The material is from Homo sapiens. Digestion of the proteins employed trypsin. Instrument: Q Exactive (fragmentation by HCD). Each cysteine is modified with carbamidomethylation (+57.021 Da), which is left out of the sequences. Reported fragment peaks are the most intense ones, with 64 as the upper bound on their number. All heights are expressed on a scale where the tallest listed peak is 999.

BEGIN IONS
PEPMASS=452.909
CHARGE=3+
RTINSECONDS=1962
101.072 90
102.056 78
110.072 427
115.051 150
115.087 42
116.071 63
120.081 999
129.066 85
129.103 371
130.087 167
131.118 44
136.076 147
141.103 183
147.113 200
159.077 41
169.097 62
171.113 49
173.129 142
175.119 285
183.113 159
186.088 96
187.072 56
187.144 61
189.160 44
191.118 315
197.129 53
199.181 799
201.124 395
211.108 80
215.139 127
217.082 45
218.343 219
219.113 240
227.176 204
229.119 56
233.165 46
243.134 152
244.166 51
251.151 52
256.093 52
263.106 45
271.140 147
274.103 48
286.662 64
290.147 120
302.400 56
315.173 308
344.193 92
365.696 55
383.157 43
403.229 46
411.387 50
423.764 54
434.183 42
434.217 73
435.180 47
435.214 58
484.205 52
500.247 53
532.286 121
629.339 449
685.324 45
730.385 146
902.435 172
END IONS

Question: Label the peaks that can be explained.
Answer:
ion	m/z
y1+	175.12
y2+	290.15
y3+	532.29
y4+	629.34
y4++	315.17
y5+	730.39
y5++	365.70
y7+	902.44
b2+	227.18
a2+	199.18
internal-GDT-H2O	256.09
internal-GDT	274.10
E immonium	102.06

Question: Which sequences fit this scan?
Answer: IIEVGDTPK(gg)DR [very strong]

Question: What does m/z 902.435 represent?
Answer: m/z 902.435 represents y7+, namely the last 7 residues (GDTPKDR), charge 1+.

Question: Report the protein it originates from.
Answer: Protein transport protein Sec61 subunit alpha isoform 2 (SEC61A2, Q9H9S3), residues 99 to 109; it is shared, with other genes numbering 1.